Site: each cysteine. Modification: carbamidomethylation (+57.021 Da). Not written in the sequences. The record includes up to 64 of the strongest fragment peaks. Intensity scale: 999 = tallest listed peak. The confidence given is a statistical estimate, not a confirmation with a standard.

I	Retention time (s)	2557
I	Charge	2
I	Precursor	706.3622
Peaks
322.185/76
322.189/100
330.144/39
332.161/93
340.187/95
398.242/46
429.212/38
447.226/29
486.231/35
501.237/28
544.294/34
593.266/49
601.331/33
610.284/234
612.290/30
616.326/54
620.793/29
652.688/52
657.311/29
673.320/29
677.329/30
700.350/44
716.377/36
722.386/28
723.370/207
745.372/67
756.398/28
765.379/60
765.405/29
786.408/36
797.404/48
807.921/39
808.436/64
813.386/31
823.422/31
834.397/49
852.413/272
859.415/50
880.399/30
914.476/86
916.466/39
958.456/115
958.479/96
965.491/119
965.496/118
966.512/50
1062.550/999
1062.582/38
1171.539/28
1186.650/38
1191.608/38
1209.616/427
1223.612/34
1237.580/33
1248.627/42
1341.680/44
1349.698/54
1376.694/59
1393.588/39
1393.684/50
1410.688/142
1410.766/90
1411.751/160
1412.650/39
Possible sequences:
1. TTFPIEIYENGK [near certain, 99%]
PTMs: none; Theoretical neutral mass: 1410.7031 Da; Precursor error: +4.8 ppm; Bond coverage: 7 of 11; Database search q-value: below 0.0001; From protein: Glutamate--tRNA ligase (gltX, A0A3M7TM37); Organism: Chryseobacterium nematophagum; Residues whose order the peaks leave open: E9-K12
What each peak is: 610.284 -> y5+, 723.370 -> y6+, 852.413 -> y7+, 1062.550 -> y9+, 1209.616 -> y10+, 447.226 -> b4+, 965.496 -> b8+, 593.266 -> y5-NH3+, 834.397 -> y7-H2O+, 1191.608 -> y10-H2O+, 332.161 -> b3-H2O+, 429.212 -> b4-H2O+, 340.187 -> internal PIE

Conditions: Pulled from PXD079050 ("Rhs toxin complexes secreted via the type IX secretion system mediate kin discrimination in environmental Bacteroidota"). The sample originates from Chryseobacterium nematophagum. The sample: material: culture supernatant (secreted proteins); time: overnight culture; extract: TCA precipitation. Cleavage enzyme: trypsin. Run on timsTOF HT.